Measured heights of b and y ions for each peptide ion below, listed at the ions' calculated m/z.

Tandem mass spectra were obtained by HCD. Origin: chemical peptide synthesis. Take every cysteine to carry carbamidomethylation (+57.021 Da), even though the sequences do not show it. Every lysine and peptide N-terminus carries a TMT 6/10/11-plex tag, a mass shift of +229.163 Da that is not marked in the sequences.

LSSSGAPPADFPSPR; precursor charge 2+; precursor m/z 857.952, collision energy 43
picco 175.1190: 15 y1
picco 272.1717: 23 y2
picco 343.2543: 32 b1
picco 359.2037: 6 y3
picco 430.2863: 17 b2
picco 456.2565: 20 y4
picco 517.3184: 10 b3
picco 603.3250: 100 y5
picco 604.3503: 25 b4
picco 661.3718: 33 b5
picco 718.3519: 1 y6
picco 732.4089: 27 b6
picco 829.4617: 2 b7
picco 886.4418: 2 y8
picco 983.4945: 6 y9
picco 1054.5316: 1 y10
picco 1111.5531: 2 y11
picco 1112.5785: 6 b10
picco 1198.5851: 1 y12
picco 1372.6492: 2 y14

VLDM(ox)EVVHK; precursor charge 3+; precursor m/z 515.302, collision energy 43
picco 257.1710: 82 y2++
picco 306.7052: 9 y3++
picco 329.2386: 27 b1
picco 356.2394: 1 y4++
picco 376.2757: 100 y1
picco 420.7607: 4 y5++
picco 442.3227: 19 b2
picco 513.3347: 78 y2
picco 557.3496: 72 b3
picco 612.4031: 25 y3
picco 704.3850: 12 b4
picco 711.4715: 3 y4
picco 833.4276: 14 b5
picco 840.5141: 5 y5
picco 932.4960: 2 b6

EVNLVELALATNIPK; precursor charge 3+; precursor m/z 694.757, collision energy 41
picco 237.1679: 2 y2++
picco 359.2128: 3 b1
picco 376.2757: 16 y1
picco 458.2812: 4 b2
picco 473.3285: 100 y2
picco 572.3242: 20 b3
picco 586.4125: 8 y3
picco 685.4082: 48 b4
picco 700.4555: 4 y4
picco 784.4766: 26 b5
picco 801.5032: 8 y5
picco 872.5403: 3 y6
picco 913.5192: 68 b6
picco 985.6243: 1 y7
picco 1026.6033: 10 b7
picco 1097.6404: 11 b8
picco 1210.7245: 1 b9

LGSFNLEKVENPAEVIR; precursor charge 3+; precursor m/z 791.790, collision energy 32
picco 175.1190: 86 y1
picco 343.2543: 43 b1
picco 387.2714: 43 y3
picco 487.3078: 14 b3
picco 674.4055: 71 b8++
picco 684.4039: 43 y6
picco 692.4115: 57 y10++
picco 723.9397: 43 b9++
picco 748.4191: 29 b5
picco 756.9328: 14 y11++
picco 788.4610: 86 b10++
picco 798.4468: 43 y7
picco 813.4749: 14 y12++
picco 845.4824: 100 b11++
picco 927.4894: 29 y8
picco 929.5273: 29 b13++
picco 987.5465: 14 y15++
picco 990.5458: 29 b7
picco 994.0486: 100 b14++
picco 1016.0573: 71 y16++
picco 1026.5579: 29 y9
picco 1043.5829: 57 b15++
picco 1100.1249: 57 b16++

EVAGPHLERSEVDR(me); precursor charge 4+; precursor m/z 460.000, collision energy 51
picco 189.1346: 37 y1
picco 304.1616: 4 y2
picco 359.2128: 100 b1
picco 388.2065: 2 y6++
picco 403.2299: 6 y3
picco 410.7294: 2 b6++
picco 452.7278: 2 y7++
picco 458.2812: 52 b2
picco 509.2698: 5 y8++
picco 529.3184: 25 b3
picco 532.2725: 3 y4
picco 577.7993: 1 y9++
picco 586.3398: 31 b4
picco 619.3046: 5 y5